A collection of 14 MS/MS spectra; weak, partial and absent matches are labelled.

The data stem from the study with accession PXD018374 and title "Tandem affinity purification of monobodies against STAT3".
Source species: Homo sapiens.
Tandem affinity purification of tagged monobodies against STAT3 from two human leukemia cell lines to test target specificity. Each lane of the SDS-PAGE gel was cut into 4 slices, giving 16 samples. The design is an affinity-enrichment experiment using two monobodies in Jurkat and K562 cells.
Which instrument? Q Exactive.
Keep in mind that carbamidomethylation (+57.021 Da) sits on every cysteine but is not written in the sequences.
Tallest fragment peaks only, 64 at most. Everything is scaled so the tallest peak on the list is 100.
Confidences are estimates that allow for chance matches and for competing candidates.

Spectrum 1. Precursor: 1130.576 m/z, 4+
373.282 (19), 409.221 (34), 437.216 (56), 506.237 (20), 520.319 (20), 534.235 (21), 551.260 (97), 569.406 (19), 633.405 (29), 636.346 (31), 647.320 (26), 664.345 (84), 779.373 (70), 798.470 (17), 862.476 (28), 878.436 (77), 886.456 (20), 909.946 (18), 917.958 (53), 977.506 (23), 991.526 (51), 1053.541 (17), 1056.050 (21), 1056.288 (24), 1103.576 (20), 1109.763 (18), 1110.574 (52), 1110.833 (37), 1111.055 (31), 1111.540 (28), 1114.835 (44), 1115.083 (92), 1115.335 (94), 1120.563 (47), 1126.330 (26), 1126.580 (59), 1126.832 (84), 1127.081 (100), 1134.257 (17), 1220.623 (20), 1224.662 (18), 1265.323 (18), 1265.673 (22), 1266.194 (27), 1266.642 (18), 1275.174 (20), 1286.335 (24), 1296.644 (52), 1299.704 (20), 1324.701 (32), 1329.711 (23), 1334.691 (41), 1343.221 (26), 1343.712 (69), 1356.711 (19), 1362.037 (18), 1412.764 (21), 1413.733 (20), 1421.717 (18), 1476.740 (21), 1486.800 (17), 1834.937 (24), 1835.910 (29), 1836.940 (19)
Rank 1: no confident match

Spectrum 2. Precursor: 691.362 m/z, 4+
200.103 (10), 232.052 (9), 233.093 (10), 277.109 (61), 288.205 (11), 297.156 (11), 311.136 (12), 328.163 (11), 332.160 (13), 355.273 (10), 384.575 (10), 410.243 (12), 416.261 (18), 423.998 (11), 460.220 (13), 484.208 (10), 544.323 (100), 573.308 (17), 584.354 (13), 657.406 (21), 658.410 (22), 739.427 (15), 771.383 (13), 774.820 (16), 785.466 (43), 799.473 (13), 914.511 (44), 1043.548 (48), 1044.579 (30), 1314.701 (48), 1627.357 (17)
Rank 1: unassigned

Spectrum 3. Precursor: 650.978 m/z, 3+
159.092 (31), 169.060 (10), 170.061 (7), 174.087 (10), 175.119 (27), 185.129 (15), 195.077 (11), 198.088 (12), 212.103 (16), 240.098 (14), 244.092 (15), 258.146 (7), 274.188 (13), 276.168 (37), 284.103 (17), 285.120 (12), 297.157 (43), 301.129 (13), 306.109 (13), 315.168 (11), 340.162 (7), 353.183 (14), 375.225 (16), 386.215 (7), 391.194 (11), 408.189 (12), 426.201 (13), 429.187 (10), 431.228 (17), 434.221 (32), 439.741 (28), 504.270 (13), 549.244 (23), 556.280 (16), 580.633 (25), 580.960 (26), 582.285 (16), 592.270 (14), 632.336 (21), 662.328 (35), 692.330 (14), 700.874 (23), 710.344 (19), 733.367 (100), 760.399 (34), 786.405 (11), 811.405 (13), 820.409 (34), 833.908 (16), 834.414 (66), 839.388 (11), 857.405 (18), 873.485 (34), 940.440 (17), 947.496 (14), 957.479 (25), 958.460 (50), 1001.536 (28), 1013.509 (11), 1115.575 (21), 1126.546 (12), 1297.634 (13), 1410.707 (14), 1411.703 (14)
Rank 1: M(ox)RM(ox)AQWNQLQQLDTR [confident]
Mods: oxidation on M1 and oxidation on M3; Share of listed intensity explained: 22%; Stretches of unproven order: M1-W6
Peak identities: 159.092 is immonium W, 175.119 is y1, 276.168 is y2, 391.194 is y3, 429.187 is int. QWN, 504.270 is y4, 632.336 is y5, 760.399 is y6, 873.485 is y7, 1001.536 is y8, 1115.575 is y9, 1411.703 is y11-H2O

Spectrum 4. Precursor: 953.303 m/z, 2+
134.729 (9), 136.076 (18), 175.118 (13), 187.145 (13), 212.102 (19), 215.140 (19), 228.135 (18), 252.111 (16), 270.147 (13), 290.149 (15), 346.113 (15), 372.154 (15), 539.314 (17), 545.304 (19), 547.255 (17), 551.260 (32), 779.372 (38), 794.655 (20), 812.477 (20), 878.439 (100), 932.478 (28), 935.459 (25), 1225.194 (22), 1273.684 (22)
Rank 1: unassigned

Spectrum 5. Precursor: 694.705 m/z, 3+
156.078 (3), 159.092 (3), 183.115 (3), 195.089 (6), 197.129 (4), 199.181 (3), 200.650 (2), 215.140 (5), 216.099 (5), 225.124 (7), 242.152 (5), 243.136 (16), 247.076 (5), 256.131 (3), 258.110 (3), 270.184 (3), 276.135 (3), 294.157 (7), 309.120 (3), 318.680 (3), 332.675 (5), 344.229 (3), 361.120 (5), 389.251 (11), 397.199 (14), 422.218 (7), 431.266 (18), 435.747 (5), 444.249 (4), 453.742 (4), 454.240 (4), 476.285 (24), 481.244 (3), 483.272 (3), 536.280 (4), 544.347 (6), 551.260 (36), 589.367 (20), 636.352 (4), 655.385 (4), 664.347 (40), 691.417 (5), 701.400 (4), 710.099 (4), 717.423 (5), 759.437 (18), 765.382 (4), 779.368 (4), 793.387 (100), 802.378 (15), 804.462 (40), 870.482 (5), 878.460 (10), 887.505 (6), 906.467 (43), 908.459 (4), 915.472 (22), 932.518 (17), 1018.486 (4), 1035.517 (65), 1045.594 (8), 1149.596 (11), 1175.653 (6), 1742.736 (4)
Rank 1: not identified

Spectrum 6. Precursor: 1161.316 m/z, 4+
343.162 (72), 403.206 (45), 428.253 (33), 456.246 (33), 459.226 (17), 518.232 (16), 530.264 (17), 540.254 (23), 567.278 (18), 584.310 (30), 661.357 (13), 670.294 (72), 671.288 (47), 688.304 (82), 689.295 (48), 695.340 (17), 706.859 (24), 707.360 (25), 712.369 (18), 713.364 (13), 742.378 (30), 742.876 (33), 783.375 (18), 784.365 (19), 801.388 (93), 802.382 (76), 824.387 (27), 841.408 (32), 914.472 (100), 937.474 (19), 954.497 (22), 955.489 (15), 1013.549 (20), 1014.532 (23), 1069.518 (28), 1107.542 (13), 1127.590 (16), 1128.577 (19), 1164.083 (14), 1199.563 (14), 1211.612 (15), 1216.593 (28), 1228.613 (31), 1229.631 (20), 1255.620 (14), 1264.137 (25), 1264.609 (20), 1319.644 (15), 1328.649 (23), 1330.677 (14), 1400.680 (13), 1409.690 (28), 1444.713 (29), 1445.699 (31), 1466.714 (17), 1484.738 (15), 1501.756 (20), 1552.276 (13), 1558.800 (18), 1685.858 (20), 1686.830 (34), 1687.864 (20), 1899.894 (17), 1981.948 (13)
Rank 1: no peptide assigned

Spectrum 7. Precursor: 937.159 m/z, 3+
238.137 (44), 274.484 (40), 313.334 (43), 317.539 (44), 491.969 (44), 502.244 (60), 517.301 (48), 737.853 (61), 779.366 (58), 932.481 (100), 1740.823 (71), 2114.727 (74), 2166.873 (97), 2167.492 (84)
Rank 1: no confident match

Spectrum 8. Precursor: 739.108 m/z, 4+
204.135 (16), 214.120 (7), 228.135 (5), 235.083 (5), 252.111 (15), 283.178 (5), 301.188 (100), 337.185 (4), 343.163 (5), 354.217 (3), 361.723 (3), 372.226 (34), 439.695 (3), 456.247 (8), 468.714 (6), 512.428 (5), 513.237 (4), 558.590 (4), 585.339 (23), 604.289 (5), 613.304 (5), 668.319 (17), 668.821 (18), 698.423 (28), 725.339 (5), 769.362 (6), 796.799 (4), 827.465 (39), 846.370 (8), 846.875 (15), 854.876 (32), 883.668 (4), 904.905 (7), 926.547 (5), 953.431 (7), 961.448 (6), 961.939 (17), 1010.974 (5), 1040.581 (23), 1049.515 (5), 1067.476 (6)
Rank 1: no reliable match

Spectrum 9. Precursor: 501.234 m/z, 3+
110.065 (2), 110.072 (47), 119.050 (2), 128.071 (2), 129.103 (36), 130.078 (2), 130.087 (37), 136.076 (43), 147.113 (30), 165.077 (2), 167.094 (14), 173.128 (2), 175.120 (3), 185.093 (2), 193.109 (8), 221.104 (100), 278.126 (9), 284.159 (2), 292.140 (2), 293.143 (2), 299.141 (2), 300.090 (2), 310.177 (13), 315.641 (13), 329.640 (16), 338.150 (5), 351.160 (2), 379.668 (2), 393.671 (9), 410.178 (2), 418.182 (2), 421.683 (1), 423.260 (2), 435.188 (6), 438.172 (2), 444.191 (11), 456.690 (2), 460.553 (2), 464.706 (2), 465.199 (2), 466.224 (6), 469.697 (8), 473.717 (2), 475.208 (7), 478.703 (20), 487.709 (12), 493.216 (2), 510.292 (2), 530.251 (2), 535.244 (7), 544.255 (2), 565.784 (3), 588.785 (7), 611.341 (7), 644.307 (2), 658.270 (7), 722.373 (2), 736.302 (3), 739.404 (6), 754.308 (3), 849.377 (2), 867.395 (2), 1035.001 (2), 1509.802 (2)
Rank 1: unknown

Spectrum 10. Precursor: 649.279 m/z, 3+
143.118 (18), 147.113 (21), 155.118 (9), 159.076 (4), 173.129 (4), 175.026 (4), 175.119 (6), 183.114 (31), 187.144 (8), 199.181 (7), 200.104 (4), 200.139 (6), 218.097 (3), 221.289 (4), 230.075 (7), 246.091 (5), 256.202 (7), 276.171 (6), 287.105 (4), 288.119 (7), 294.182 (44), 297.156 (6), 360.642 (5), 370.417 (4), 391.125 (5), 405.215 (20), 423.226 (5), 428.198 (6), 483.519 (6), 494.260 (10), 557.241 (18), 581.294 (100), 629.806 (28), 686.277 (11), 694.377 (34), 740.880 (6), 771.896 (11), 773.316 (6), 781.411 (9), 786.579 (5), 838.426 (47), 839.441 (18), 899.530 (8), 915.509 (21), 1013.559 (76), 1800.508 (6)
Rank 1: (ac)-VM(ox)NMEESNN(deam)GSLSAEFK [possible]; alternatively (ac)-VMNM(ox)EESNNGSLSAEFK with an M+1 precursor [unlikely]; alternatively (ac)-VM(ox)N(deam)MEESNNGSLSAEFK [unlikely]; alternatively (ac)-VM(ox)NMEESN(deam)NGSLSAEFK [unlikely]
Protein's organism: Homo sapiens
Peak identities for the leading candidate: 147.113 is y1, 159.076 is int. SA, 218.097 is int. NM-CO, 230.075 is int. NN(deam), 246.091 is int. NM, 276.171 is y2-H2O, 288.119 is int. SAE, 294.182 is y2, 405.215 is y3-H2O, 423.226 is y3, 494.260 is y4, 581.294 is y5, 694.377 is y6, 781.411 is y7, 838.426 is y8, 839.441 is y8 isotope

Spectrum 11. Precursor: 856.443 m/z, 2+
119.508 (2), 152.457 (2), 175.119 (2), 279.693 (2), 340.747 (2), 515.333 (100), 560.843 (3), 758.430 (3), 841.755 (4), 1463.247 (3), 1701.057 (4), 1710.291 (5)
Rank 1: unidentified

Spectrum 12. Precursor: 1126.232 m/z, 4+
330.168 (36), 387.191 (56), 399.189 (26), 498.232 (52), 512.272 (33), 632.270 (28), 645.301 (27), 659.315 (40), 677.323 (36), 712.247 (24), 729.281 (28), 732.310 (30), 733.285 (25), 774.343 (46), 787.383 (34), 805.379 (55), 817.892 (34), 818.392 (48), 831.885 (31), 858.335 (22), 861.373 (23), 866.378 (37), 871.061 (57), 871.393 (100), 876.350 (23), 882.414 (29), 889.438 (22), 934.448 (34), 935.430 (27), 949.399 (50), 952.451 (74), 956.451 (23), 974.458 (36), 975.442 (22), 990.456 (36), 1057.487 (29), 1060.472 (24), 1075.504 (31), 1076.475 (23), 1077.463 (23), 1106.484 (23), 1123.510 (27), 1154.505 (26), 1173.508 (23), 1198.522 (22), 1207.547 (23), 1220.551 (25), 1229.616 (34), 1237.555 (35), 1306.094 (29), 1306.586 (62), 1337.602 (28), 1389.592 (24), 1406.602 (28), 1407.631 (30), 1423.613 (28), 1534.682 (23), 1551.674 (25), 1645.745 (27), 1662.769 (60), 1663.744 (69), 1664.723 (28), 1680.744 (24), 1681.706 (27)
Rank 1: not identified

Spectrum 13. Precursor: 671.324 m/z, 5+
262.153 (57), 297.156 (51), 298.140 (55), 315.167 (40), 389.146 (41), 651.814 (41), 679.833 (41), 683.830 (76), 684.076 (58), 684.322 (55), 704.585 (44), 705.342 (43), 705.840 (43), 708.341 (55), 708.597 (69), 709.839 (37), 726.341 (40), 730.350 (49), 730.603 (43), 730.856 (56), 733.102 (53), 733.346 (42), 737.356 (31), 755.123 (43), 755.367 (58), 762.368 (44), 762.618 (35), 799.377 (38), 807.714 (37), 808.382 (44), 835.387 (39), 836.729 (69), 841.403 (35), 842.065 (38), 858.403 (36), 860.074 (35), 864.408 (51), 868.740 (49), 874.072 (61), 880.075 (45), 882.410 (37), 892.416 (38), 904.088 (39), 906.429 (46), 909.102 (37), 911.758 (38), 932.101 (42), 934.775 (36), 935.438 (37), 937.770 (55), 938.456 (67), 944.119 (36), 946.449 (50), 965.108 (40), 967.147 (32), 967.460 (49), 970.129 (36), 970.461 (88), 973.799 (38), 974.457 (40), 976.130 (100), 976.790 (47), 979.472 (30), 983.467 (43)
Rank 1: unknown

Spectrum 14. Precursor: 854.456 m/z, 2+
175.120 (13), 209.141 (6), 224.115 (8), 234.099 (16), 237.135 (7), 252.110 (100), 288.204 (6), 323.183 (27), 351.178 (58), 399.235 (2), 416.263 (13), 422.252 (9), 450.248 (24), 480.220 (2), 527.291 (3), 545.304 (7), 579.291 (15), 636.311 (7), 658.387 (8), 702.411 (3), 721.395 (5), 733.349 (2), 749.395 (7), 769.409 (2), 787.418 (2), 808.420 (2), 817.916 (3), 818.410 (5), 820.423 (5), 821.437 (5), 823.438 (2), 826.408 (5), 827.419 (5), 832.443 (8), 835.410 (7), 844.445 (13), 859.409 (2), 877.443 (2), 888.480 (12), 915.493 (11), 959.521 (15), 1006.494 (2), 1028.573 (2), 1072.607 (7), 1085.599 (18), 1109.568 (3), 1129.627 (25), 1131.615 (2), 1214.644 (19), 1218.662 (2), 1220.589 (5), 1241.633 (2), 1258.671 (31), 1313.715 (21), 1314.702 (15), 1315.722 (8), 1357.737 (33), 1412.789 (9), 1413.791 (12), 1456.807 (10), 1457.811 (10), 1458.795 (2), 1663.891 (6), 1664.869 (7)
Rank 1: (ac)-GGHVVEGLAGELEQLR with an M+2 precursor [confident]
Mods: acetylation on the N-terminus; Share of listed intensity explained: 27%; Stretches of unproven order: G1-H3, G10-E11
Peak identities: 175.120 is y1, 288.204 is y2, 399.235 is y3-NH3, 416.263 is y3, 527.291 is y4-H2O, 545.304 is y4, 658.387 is y5, 769.409 is y6-H2O, 827.419 is y7-NH3, 844.445 is y7, 915.493 is y8, 1028.573 is y9, 1085.599 is y10, 1214.644 is y11, 1313.715 is y12, 1314.702 is y12 isotope, 1315.722 is y12 2nd isotope, 1412.789 is y13, 1413.791 is y13 isotope